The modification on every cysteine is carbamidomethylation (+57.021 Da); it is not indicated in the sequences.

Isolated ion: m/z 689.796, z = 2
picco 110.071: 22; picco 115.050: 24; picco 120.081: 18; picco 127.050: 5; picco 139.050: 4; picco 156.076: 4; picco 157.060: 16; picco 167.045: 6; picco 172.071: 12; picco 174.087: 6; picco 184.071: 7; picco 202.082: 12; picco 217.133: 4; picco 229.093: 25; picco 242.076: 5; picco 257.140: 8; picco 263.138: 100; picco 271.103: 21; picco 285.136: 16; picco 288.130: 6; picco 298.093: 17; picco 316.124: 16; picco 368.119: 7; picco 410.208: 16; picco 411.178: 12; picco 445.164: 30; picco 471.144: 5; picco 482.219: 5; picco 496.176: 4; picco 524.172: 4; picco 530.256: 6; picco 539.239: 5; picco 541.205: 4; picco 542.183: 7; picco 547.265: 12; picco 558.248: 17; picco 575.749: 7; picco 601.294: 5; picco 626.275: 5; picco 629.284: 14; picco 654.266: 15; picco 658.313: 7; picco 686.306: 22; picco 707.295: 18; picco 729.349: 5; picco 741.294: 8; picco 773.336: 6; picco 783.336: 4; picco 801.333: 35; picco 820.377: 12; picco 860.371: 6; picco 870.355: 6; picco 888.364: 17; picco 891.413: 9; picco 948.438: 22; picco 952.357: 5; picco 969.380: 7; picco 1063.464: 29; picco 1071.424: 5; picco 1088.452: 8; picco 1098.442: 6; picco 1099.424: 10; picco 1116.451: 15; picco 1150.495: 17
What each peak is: 263.138 -> y2 +PF, 410.208 -> y3 +F, 547.265 -> y4 +H, 707.295 -> y5 +C, 820.377 -> y6 +L, 891.413 -> y7 +A, 948.438 -> y8 +G, 1063.464 -> y9 +N[Deamidated], 1150.495 -> y10 +S, 575.749 -> y10^2, 115.050 -> b2 +GG, 229.093 -> b3 +N, 316.124 -> b4 +S, 969.380 -> b10, 1116.451 -> b11 +F, 471.144 -> b6-NH3, 542.183 -> b7-NH3, 952.357 -> b10-NH3, 1098.442 -> b11-H2O, 1099.424 -> b11-NH3, 288.130 -> a4, 1088.452 -> a11, 172.071 -> internal-GN, 174.087 -> internal-NS-CO, 184.071 -> internal-NS-H2O, 202.082 -> internal-NS, 257.140 -> internal-HF-CO, 285.136 -> internal-HF, 411.178 -> internal-LCH, 445.164 -> internal-CHF, 482.219 -> internal-ALCH, 558.248 -> internal-LCHF, 110.071 -> imm. H, 120.081 -> imm. F
Top hit: GGNSN[Deamidated]GALCHFPF - 0.99
Formula: C60H83N17O19S
Theoretical neutral mass: 1377.5772 Da
Bond coverage: 10 of 12
Organism: Homo sapiens
Precursor neutral mass: 1377.577 Da

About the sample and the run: Sample from Homo sapiens. Experimental condition: fraction: 06. Fragment ions were generated by HCD.